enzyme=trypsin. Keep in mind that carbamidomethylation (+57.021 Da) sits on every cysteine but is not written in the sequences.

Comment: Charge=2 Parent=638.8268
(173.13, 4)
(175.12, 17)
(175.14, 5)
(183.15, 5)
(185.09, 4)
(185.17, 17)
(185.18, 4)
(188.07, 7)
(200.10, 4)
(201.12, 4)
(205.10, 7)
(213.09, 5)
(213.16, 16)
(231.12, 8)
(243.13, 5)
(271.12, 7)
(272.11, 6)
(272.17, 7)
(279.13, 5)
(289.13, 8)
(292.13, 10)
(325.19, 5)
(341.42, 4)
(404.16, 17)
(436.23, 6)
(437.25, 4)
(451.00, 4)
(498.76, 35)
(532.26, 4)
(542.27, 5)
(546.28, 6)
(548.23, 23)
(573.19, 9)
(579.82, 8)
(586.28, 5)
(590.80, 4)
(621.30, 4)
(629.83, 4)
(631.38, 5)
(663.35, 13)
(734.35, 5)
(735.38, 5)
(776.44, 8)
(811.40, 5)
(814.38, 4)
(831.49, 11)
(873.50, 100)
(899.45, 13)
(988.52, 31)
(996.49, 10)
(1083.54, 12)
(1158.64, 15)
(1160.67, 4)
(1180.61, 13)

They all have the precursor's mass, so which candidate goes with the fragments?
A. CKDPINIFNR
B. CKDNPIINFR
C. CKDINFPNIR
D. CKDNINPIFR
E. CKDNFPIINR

Final answer: A, CKDPINIFNR.

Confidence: 99%
Ions assigned:
175.12 → y1
436.23 → y3
663.35 → y5
776.44 → y6
873.50 → y7
437.25 → y7²⁺
988.52 → y8
289.13 → b2
404.16 → b3
271.12 → b2-H2O
272.11 → b2-NH3
629.83 → parent-H2O²⁺
325.19 → int PIN